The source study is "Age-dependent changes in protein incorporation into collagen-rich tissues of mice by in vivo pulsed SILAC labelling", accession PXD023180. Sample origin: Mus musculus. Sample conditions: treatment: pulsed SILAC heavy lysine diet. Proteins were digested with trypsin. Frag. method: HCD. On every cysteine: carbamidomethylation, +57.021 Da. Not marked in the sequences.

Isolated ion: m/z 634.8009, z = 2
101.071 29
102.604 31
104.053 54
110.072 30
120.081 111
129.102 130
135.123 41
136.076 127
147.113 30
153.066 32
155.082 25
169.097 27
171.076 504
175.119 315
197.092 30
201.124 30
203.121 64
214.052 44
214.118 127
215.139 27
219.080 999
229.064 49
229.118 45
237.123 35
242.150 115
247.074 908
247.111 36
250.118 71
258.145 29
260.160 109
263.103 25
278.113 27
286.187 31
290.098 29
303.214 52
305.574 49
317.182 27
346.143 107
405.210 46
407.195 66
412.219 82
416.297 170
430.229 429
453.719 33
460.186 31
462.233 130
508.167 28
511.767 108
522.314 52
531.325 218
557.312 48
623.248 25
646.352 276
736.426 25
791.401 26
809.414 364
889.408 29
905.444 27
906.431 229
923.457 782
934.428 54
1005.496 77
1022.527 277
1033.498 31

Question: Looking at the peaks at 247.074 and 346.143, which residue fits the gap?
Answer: The difference is 99.069, which corresponds to valine (V), residue mass 99.068.

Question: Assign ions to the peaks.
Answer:
mz,ion
175.119,y1+ +R
303.214,y2+ +K
416.297,y3+ +I
531.325,y4+ +D
646.352,y5+ +D
809.414,y6+ +Y
405.210,y6++
923.457,y7+ +N
462.233,y7++
1022.527,y8+ +V
511.767,y8++
247.074,b2+ +DM
346.143,b3+ +V
460.186,b4+ +N
623.248,b5+ +Y
286.187,y2-NH3+
791.401,y6-H2O+
905.444,y7-H2O+
906.431,y7-NH3+
453.719,y7-NH3++
1005.496,y8-NH3+
229.064,b2-H2O+
219.080,a2+
201.124,int(DI-CO)
214.118,int(VN)
229.118,int(DI)
250.118,int(NY-CO)
278.113,int(NY)
508.167,int(NYDD)
104.053,immonium M
136.076,immonium Y

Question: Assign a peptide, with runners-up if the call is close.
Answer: DMVNYDDIKR [99%]